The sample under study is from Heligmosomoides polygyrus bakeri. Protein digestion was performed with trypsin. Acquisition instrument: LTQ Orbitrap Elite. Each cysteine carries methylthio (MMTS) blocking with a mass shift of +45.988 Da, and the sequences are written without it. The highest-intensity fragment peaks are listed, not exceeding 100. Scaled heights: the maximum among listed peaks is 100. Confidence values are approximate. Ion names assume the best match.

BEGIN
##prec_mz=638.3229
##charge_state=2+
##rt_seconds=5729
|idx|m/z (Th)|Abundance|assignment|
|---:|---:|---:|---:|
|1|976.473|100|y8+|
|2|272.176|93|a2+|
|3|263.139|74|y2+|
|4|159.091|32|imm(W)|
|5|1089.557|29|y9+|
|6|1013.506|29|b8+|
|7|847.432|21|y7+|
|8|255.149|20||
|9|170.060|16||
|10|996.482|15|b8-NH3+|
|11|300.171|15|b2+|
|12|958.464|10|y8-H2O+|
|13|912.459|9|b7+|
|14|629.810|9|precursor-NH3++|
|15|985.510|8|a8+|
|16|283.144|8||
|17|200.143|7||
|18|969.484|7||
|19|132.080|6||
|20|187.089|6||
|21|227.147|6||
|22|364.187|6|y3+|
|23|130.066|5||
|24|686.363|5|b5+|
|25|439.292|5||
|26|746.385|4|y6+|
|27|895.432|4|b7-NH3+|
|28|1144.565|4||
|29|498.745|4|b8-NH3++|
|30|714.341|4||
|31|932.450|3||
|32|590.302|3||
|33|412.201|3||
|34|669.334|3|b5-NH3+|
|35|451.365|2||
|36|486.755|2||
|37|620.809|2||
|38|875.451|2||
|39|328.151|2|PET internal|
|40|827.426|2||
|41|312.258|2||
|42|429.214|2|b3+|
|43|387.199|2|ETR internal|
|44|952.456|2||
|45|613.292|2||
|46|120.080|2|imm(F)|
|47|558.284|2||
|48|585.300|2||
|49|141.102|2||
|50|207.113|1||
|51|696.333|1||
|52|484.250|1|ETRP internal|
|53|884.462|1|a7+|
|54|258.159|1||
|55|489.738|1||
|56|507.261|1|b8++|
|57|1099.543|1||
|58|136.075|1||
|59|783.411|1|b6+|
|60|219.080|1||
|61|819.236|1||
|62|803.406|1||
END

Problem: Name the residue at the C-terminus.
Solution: Phenylalanine (F).

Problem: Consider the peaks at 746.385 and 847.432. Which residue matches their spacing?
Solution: It works out to 101.047, which fits threonine (T) (residue mass 101.048).

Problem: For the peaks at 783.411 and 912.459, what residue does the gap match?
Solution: The match is glutamate (E): gap 129.048, residue mass 129.043.

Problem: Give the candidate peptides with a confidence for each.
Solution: WIETRPETPF (prob. 99%)

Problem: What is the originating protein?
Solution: glutathione transferase (Q9NJQ6), residues 195 to 204.

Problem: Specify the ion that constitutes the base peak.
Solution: m/z 976.473 is assigned as y8+, that is, the last 8 residues (ETRPETPF), charge 1+.

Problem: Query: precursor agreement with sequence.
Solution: The theoretical m/z is 638.3220, which gives an error of +1.3 ppm.